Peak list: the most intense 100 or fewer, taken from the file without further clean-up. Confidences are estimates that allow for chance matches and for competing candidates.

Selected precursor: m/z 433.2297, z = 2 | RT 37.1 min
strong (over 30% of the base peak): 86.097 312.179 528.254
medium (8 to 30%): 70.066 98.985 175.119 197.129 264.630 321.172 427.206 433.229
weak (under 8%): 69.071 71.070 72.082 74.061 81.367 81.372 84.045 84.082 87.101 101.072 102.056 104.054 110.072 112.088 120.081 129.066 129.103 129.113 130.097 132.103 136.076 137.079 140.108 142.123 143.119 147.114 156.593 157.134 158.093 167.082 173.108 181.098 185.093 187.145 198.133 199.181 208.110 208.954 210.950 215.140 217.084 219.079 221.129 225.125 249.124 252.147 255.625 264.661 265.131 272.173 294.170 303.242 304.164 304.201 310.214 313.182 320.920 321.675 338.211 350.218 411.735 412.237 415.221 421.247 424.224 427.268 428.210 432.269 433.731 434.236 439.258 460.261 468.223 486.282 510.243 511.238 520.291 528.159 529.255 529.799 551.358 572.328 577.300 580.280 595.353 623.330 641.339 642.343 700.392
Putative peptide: [-17.0265]-QIITDHR (prob. 0.99)
Modifications: cyclisation to pyroglutamate on the N-terminus; Chemical formula: C37H60N12O12; Error: -0.6 ppm; Share of listed intensity explained: 73%; Bond coverage: 5 of 6; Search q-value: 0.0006; Taxon: Homo sapiens; Measured neutral mass: 864.445 Da; Residues the ladder does not order: Q1-I2
Labelled peaks: 74.061 (imm T); 84.045 (a1); 86.097 (imm L/I); 87.101 (imm L/I 13C); 101.072 (imm Q); 110.072 (imm H); 112.088 (imm R-NH3); 129.113 (imm R); 158.093 (y1-NH3); 175.119 (y1); 187.145 (int. IT-CO); 197.129 (a2); 198.133 (a2 13C); 215.140 (int. IT); 217.084 (int. TD); 225.125 (b2); 255.625 (y4-H2O^2+); 264.630 (y4^2+); 265.131 (y4^2+ 13C); 294.170 (y2-H2O); 310.214 (a3); 312.179 (y2); 313.182 (y2 13C); 321.172 (y5^2+); 321.675 (y5^2+ 13C); 338.211 (b3); 421.247 (b4-H2O); 424.224 (precursor-H2O^2+); 427.206 (y3); 428.210 (y3 13C); 433.229 (precursor^2+); 433.731 (precursor^2+ 13C); 434.236 (precursor^2+ 13C2); 439.258 (b4); 510.243 (y4-H2O); 528.254 (y4); 529.255 (y4 13C); 623.330 (y5-H2O); 641.339 (y5); 642.343 (y5 13C)

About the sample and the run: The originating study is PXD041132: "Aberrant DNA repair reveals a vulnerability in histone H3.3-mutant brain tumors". Source organism: Homo sapiens. Sample details: strain: U2OS; material: cells (histone gel bands from total extract). Proteins were cut into peptides with trypsin. MS2 spectra: HCD, acquired on Q Exactive HF.